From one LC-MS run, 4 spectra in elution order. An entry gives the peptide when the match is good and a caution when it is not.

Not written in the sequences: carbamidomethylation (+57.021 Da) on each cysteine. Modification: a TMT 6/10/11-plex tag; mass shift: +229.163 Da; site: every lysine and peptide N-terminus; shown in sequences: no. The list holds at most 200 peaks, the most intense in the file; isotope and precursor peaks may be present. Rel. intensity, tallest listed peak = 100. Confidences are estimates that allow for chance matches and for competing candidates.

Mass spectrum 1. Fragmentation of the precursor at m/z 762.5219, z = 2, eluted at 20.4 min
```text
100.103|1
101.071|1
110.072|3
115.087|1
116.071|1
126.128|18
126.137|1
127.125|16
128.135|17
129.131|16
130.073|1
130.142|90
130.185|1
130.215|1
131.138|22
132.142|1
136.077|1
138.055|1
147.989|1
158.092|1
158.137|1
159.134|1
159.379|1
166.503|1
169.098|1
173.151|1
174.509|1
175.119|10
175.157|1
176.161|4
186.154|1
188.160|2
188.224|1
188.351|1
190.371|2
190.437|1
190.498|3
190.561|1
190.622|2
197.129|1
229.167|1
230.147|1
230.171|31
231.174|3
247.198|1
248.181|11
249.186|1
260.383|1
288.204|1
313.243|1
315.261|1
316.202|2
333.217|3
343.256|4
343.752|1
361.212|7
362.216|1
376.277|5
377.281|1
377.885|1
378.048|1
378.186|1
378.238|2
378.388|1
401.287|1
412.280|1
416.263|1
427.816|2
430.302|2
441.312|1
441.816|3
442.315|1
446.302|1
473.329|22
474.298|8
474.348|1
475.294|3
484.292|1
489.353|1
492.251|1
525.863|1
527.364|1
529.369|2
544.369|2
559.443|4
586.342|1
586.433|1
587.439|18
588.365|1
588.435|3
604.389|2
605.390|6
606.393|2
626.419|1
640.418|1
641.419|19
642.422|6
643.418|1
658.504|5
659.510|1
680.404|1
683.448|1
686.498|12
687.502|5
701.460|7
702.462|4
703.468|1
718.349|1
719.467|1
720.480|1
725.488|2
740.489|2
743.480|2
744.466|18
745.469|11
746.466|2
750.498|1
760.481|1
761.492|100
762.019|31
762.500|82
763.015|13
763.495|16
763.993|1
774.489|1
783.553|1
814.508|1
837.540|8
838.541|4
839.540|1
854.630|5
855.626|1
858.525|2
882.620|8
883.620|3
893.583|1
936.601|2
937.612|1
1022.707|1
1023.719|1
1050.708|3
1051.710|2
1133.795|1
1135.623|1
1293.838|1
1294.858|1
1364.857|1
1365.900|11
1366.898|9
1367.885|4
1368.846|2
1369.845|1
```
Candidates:
#1 KVPVPAPK isolated at M+1: high, 99%
Mods: only the fixed ones
Share of listed intensity explained: 46%
Stretches of unproven order: none
Identified fragments:
y1+: 376.277
y2+: 473.329
y3+: 544.369
y4+: 641.419
y5+: 740.489
y6+: 837.540
y7+: 936.601
b2+: 686.498
b3+: 783.553
b4+: 882.620
b4++: 441.816
b6+: 1050.708
b6++: 525.863
a1+: 559.443
a2+: 658.504
a4+: 854.630
p++: 762.019
tag ion: 230.171
reporter ion: 126.128
reporter ion: 127.125
reporter ion: 128.135
reporter ion: 129.131
reporter ion: 130.142
reporter ion: 131.138
reporter ion iso1: 132.142
tag ion iso1: 231.174
y1+ iso1: 377.281
b4++ iso1: 442.315
y4+ iso1: 642.422
a2+ iso1: 659.510
b2+ iso1: 687.502
y6+ iso1: 838.541
y6+ iso2: 839.540
a4+ iso1: 855.626
b4+ iso1: 883.620
y7+ iso1: 937.612
b6+ iso1: 1051.710

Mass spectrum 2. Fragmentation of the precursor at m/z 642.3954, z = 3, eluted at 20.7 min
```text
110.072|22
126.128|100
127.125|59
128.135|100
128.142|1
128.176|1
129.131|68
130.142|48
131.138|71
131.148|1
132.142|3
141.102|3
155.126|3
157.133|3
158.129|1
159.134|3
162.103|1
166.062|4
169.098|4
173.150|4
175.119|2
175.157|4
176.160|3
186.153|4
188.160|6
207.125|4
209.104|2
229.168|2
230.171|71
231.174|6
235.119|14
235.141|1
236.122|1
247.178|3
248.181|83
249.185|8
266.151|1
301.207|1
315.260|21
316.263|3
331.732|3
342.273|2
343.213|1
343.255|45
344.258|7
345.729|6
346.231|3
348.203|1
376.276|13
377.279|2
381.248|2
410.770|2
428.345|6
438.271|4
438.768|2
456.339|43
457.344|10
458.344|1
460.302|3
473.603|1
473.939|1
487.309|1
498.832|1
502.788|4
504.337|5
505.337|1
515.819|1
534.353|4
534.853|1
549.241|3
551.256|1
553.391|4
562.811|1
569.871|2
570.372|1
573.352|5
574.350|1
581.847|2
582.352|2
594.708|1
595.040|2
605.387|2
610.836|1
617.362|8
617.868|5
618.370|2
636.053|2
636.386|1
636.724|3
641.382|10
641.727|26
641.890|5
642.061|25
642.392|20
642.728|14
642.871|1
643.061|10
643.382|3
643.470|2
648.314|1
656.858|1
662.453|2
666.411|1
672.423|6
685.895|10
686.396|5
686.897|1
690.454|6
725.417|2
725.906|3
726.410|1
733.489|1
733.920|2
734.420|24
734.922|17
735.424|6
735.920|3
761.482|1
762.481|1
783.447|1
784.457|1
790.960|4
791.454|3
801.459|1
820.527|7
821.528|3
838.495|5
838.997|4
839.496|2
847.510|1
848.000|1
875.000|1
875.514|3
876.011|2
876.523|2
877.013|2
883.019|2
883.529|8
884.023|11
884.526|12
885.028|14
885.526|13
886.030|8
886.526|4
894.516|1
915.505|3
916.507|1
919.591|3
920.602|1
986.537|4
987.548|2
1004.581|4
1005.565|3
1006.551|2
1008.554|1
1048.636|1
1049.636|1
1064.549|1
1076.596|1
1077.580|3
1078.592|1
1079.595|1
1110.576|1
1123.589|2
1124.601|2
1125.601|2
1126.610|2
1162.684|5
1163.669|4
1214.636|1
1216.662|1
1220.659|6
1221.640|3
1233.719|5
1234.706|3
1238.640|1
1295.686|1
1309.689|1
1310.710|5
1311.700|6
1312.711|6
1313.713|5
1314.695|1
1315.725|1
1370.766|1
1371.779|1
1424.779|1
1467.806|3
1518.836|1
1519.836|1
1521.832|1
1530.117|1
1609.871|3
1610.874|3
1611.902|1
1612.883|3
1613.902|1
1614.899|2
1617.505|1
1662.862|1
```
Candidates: unidentified

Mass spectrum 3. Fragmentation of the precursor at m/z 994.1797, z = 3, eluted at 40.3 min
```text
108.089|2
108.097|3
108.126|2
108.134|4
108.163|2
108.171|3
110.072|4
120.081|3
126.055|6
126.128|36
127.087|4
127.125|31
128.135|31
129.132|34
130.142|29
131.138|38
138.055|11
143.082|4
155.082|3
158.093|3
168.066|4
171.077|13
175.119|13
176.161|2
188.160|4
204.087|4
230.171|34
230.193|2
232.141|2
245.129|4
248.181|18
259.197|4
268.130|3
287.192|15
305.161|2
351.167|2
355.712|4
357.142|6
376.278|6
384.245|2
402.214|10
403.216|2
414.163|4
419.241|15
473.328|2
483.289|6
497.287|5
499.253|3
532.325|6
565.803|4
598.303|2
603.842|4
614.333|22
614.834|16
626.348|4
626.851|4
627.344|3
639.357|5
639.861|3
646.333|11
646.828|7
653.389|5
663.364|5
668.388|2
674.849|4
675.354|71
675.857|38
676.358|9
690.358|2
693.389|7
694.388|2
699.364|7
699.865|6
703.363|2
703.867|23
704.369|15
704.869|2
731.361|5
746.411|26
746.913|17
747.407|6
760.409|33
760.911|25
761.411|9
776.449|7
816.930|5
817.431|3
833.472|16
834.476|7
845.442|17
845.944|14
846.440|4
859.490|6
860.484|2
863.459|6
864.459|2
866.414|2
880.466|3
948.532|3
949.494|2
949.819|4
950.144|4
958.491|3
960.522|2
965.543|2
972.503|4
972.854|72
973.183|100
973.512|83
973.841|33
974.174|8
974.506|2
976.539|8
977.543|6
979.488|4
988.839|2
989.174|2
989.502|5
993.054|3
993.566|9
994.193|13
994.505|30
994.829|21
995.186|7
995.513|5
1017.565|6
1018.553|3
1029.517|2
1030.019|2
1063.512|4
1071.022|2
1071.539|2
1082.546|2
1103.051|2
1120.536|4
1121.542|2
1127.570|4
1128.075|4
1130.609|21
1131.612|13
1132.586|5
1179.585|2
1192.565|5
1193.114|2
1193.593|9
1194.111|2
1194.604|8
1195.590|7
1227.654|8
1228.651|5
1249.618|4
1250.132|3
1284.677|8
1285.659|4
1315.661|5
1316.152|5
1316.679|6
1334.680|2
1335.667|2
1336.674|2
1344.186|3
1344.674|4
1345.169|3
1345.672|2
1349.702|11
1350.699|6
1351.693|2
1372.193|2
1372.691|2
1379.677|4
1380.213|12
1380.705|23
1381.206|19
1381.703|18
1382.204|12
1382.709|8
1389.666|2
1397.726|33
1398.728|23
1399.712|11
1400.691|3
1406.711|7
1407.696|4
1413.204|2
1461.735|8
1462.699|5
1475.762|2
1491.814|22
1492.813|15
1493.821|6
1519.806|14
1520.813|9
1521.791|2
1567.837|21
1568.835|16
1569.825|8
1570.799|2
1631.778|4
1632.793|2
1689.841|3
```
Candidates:
#1 GPP(ox)GRP(ox)GLP(ox)GADGLP(ox)GP(ox)P(ox)GTMLMLPFR: very low, 35%
#2 GPP(ox)GRP(ox)GLP(ox)GADGLP(ox)GPP(ox)GTM(ox)LMLPFR: very low, 30%
Same sequence; the site is what is uncertain.
Identified fragments for the leading candidate:
y1+: 175.119
y3+: 419.241
y4+: 532.325
y5+: 663.364
y6+: 776.449
y11++: 646.333
y12++: 674.849
y13+: 1461.735
y13++: 731.361
b1+: 287.192
b2+: 384.245
b3+: 497.287
b5++: 355.712
b12+: 1349.702
b12++: 675.354
b13+: 1406.711
b13++: 703.867
b14+: 1519.806
b14++: 760.409
b15++: 816.930
b16++: 845.442
b18++: 958.491
b21++: 1103.051
y1-NH3+: 158.093
y2-NH3+: 305.161
y3-NH3+: 402.214
y21-NH3++: 1071.022
b5-NH3+: 693.389
b7-NH3+: 863.459
b8-NH3+: 976.539
b18-H2O++: 949.494
a1+: 259.197
a14+: 1491.814
internal PP(ox)G: 268.130
internal P(ox)GAD: 357.142
internal P(ox)GADG: 414.163
imm F: 120.081
tag ion: 230.171
reporter ion: 126.128
reporter ion: 127.125
reporter ion: 128.135
reporter ion: 129.132
reporter ion: 130.142
reporter ion: 131.138
y3-NH3+ iso1: 403.216
b12++ iso1: 675.857
b12++ iso2: 676.358
b5-NH3+ iso1: 694.388
b13++ iso1: 704.369
b13++ iso2: 704.869
b14++ iso1: 760.911
b14++ iso2: 761.411
b15++ iso1: 817.431
b16++ iso1: 845.944
b16++ iso2: 846.440
b7-NH3+ iso1: 864.459
b8-NH3+ iso1: 977.543
b12+ iso1: 1350.699
b12+ iso2: 1351.693
a14+ iso1: 1492.813
a14+ iso2: 1493.821
b14+ iso1: 1520.813

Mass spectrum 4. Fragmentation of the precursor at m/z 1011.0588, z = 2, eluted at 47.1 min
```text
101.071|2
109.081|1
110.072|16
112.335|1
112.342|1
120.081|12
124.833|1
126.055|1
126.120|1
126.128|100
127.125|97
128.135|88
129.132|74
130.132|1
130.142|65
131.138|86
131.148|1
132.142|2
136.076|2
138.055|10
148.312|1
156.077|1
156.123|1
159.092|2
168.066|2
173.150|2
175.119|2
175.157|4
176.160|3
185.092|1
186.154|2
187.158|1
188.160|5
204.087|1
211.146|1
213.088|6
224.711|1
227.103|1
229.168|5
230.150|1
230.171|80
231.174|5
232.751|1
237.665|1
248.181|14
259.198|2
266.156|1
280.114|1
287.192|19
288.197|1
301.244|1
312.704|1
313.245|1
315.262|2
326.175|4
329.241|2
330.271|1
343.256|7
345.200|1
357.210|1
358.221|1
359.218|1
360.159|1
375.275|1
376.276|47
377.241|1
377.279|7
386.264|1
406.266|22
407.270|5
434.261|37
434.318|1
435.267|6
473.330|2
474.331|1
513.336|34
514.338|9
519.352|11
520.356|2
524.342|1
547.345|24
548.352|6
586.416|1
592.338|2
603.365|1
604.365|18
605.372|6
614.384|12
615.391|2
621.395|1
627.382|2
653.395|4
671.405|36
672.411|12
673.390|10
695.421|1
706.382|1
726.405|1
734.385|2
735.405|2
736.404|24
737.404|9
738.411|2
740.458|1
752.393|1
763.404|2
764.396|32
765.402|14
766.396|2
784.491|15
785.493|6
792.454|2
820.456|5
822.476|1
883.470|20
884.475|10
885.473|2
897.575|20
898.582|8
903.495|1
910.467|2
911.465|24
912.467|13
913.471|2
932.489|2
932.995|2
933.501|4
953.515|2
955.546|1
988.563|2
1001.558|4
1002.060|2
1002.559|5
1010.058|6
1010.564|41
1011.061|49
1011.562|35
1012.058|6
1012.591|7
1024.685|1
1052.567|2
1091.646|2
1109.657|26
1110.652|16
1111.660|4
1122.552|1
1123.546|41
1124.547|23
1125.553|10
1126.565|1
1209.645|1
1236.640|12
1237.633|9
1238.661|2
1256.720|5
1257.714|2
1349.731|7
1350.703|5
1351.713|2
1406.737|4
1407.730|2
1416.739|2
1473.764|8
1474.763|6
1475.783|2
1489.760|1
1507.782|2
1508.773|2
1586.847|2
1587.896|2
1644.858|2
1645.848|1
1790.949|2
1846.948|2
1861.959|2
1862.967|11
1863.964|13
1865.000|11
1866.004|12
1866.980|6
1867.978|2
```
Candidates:
#1 GFLGCFPDIIGTHK isolated at M+1: high, 99%
Mods: only the fixed ones
Share of listed intensity explained: 85%
Stretches of unproven order: P7-D8
Identified fragments:
y1+: 376.276
y2+: 513.336
y3+: 614.384
y4+: 671.405
y5+: 784.491
y6+: 897.575
y8+: 1109.657
y9+: 1256.720
y10+: 1416.739
y11+: 1473.764
y12+: 1586.847
b1+: 287.192
b2+: 434.261
b3+: 547.345
b4+: 604.365
b5+: 764.396
b6+: 911.465
b8+: 1123.546
b9+: 1236.640
b10+: 1349.731
b11+: 1406.737
b12+: 1507.782
b13+: 1644.858
y4-H2O+: 653.395
y8-H2O+: 1091.646
b12-H2O+: 1489.760
a1+: 259.198
a2+: 406.266
a3+: 519.352
a5+: 736.404
a6+: 883.470
p-H2O++: 1001.558
p++: 1010.564
internal PD-CO: 185.092
internal PD: 213.088
internal FPD: 360.159
imm H: 110.072
imm F: 120.081
tag ion: 230.171
reporter ion: 126.120
reporter ion: 126.128
reporter ion: 127.125
reporter ion: 128.135
reporter ion: 129.132
reporter ion: 130.132
reporter ion: 130.142
reporter ion: 131.138
reporter ion: 131.148
reporter ion iso1: 132.142
tag ion iso1: 231.174
b1+ iso1: 288.197
y1+ iso1: 377.279
a2+ iso1: 407.270
b2+ iso1: 435.267
y2+ iso1: 514.338
a3+ iso1: 520.356
b3+ iso1: 548.352
b4+ iso1: 605.372
y3+ iso1: 615.391
y4+ iso1: 672.411
a5+ iso1: 737.404
a5+ iso2: 738.411
b5+ iso1: 765.402
y5+ iso1: 785.493
a6+ iso1: 884.475
a6+ iso2: 885.473
y6+ iso1: 898.582
b6+ iso1: 912.467
b6+ iso2: 913.471
p-H2O++ iso1: 1002.060
p-H2O++ iso2: 1002.559
p++ iso1: 1011.061
p++ iso2: 1011.562
p++ iso3: 1012.058
y8+ iso1: 1110.652
y8+ iso2: 1111.660
b8+ iso1: 1124.547
b8+ iso2: 1125.553
b8+ iso3: 1126.565
b9+ iso1: 1237.633
y9+ iso1: 1257.714
b11+ iso1: 1407.730
y11+ iso1: 1474.763
b12+ iso1: 1508.773
b13+ iso1: 1645.848

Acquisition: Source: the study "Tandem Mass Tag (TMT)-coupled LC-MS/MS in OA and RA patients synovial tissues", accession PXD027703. Source organism: Homo sapiens. Recorded for this sample: run type: fraction series; material: synovial tissue; mixed groups: rheumatoid arthritis pools and osteoarthritis pools; extract: high pH reversed-phase peptide fraction. Cleavage enzyme: trypsin. These are HCD spectra acquired on Q Exactive.